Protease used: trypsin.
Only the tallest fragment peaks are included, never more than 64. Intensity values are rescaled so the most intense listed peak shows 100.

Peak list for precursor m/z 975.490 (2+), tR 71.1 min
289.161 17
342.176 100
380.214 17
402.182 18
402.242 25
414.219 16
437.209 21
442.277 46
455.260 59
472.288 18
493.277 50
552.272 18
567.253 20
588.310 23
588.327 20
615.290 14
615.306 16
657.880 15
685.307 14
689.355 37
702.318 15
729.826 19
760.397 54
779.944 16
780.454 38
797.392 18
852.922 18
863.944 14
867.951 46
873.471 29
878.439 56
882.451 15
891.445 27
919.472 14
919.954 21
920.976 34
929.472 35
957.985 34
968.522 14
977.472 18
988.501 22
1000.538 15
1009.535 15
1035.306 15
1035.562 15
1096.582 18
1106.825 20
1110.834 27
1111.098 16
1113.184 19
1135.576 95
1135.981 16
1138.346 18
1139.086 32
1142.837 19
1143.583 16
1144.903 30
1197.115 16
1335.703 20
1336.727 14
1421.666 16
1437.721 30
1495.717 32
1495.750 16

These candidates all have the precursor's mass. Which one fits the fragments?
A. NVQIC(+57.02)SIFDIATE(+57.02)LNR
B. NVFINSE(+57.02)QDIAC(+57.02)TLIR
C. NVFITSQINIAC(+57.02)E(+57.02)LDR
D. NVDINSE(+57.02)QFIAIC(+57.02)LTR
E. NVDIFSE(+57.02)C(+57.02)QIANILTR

A

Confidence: 90%
Peak annotations: y2 at 289.161, b3 at 342.176, internal QIC(+57.02) at 402.182, y3 at 402.242, b4 at 455.260, y4 at 588.310, b5 at 615.290, y5 at 689.355, b6 at 702.318, y6 at 760.397, b7-H2O at 797.392, y7 at 873.471, y8 at 988.501, y9 at 1135.576, y11 at 1335.703, y12 at 1495.717